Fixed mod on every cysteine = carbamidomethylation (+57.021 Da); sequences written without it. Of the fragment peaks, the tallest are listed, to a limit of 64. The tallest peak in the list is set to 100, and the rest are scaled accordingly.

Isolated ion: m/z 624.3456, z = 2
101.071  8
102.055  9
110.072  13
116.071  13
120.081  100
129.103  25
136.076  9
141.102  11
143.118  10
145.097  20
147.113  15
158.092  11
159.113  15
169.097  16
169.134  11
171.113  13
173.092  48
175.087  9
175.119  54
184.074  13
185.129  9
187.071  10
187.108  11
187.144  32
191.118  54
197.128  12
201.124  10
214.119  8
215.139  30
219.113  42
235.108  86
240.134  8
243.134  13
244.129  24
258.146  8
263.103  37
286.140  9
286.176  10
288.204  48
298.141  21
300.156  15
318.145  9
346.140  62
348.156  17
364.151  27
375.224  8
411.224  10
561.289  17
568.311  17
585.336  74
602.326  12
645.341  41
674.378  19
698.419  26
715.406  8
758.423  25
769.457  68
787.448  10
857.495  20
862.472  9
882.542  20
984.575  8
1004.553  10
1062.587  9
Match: TAAFVIPMIER - 99%
Precursor error: +1.8 ppm
Matched intensity: 30%
Backbone bonds with an ion: 6 of 10
From protein: ATP-dependent RNA helicase dbp-10 (dbp-10, Q7S9J4)
Protein positions: 150-160
Observed mass: 1246.677 Da
Labelled peaks: imm E 102.055, imm F 120.081, a2 145.097, y1-NH3 158.092, b2 173.092, y1 175.119, b3 244.129, b6-H2O 585.336, y5 645.341, y6 758.423, y7 857.495, y8 1004.553

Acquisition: The sample was sourced from Neurospora crassa. Recorded for this sample: strain: FGSC 2489; genotype: wild type; medium: Vogel's salts, pre-grown on 2% sucrose; treatment: D-galacturonic acid + L-rhamnose; dose: 1 mM each; time: 2 minute. Protein cleavage by trypsin. The instrument was Q Exactive.